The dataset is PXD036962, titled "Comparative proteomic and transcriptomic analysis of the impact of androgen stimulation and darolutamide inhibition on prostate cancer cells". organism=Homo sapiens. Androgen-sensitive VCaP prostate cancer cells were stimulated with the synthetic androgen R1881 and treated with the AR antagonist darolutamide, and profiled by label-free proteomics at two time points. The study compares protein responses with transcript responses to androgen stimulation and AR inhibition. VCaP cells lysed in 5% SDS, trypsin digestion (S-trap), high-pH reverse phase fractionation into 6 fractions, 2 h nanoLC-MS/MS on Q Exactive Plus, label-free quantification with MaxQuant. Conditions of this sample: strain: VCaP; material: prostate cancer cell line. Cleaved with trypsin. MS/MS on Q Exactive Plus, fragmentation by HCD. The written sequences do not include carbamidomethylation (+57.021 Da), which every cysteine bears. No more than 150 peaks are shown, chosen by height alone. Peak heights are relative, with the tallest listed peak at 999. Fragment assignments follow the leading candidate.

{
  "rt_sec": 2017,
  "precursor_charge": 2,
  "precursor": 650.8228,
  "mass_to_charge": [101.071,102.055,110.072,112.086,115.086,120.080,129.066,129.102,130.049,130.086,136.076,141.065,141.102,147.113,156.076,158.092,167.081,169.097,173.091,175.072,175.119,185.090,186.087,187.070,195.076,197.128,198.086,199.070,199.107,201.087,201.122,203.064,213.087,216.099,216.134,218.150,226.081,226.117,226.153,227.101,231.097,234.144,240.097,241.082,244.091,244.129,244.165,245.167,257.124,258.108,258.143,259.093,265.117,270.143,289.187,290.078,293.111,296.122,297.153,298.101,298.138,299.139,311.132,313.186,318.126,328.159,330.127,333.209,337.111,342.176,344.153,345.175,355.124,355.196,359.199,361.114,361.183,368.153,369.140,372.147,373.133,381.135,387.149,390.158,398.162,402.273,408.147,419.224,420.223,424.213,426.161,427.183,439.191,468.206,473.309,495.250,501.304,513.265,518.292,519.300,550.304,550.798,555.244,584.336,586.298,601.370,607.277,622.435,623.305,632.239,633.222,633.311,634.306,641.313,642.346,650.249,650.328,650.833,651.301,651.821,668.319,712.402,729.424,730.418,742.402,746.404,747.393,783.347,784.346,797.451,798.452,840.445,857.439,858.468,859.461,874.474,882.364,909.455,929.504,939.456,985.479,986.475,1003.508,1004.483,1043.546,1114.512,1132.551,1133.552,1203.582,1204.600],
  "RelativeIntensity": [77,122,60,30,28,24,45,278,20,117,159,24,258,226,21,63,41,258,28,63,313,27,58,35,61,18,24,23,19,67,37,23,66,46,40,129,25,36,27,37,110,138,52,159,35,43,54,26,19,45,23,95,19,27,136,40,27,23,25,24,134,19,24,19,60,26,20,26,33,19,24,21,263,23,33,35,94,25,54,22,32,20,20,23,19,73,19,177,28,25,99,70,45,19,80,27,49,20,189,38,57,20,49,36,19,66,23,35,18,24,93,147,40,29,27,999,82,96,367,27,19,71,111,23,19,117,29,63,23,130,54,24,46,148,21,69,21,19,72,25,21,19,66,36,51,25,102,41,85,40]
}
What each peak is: 147.113 = y(1)+, 234.144 = y(2)+, 419.224 = y(4)+, 518.292 = y(5)+, 633.311 = y(6)+, 746.404 = y(7)+, 874.474 = y(8)+, 1003.508 = y(9)+, 1132.551 = y(10)+, 1203.582 = y(11)+, 169.097 = b(2)+, 298.138 = b(3)+, 427.183 = b(4)+, 555.244 = b(5)+, 668.319 = b(6)+, 783.347 = b(7)+, 939.456 = b(9)+, 129.102 = y(1)-H2O+, 130.086 = y(1)-NH3+, 216.134 = y(2)-H2O+, 345.175 = y(3)-NH3+, 857.439 = y(8)-NH3+, 985.479 = y(9)-H2O+, 141.102 = a(2)+, 270.143 = a(3)+, 330.127 = int AEE, 369.140 = int EEQ-H2O, 387.149 = int EEQ, 101.071 = immonium Q, 102.055 = immonium E, 299.139 = b(3)+ isotope, 519.300 = y(5)+ isotope, 784.346 = b(7)+ isotope, 986.475 = y(9)-H2O+ isotope, 1133.552 = y(10)+ isotope
Candidate: PAEEQLDVGQSK, 99%
Mods: none
Calculated monoisotopic mass: 1299.6307 Da
Precursor error: +0.3 ppm
Matched intensity: 32%
Bond coverage: 11 of 11
Order not fixed by the main ion series: none